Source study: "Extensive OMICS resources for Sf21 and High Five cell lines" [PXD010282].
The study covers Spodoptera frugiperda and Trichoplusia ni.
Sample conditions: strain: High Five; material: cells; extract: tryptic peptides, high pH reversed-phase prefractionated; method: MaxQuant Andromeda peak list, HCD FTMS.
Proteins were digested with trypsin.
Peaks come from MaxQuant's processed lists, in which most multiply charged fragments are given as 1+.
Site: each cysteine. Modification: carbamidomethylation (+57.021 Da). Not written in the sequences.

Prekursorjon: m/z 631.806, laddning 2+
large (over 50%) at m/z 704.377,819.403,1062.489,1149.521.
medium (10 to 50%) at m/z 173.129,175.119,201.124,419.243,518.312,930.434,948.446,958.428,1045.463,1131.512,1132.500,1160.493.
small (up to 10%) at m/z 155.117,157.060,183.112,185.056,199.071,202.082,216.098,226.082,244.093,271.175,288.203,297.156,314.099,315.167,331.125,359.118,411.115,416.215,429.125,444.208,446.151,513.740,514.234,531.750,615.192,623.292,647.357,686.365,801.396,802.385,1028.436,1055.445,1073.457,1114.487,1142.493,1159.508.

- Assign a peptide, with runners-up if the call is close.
  #1 ISNEDGEVMIR, probability 99%

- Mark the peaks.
  m/z 173.13: a(2)
m/z 175.12: y(1)
m/z 183.11: b(2)-H2O
m/z 201.12: b(2)
m/z 202.08: int SN
m/z 216.10: int NE-CO
m/z 226.08: int NE-H2O
m/z 244.09: int NE
m/z 271.18: y(2)-NH3
m/z 288.20: y(2)
m/z 297.16: b(3)-H2O
m/z 315.17: b(3)
m/z 331.13: int SNE
m/z 359.12: int NED
m/z 416.22: a(4)
m/z 419.24: y(3)
m/z 444.21: b(4)
m/z 446.15: int SNED
m/z 518.31: y(4)
m/z 531.75: y(9)²⁺
m/z 623.29: p-NH3²⁺
m/z 647.36: y(5)
m/z 686.37: y(6)-H2O
m/z 704.38: y(6)
m/z 801.40: y(7)-H2O
m/z 819.40: y(7)
m/z 930.43: y(8)-H2O
m/z 948.45: y(8)
m/z 1045.46: y(9)-NH3
m/z 1062.49: y(9)
m/z 1131.51: y(10)-H2O
m/z 1132.50: y(10)-NH3
m/z 1149.52: y(10)

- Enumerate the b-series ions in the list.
  b2, b3 and b4.

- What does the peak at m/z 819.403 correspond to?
  m/z 819.403 is assigned as y(7), that is, the last 7 residues (DGEVMIR), charge 1+.

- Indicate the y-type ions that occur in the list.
  y1, y2, y3, y4, y5, y6, y7, y8, y9 and y10.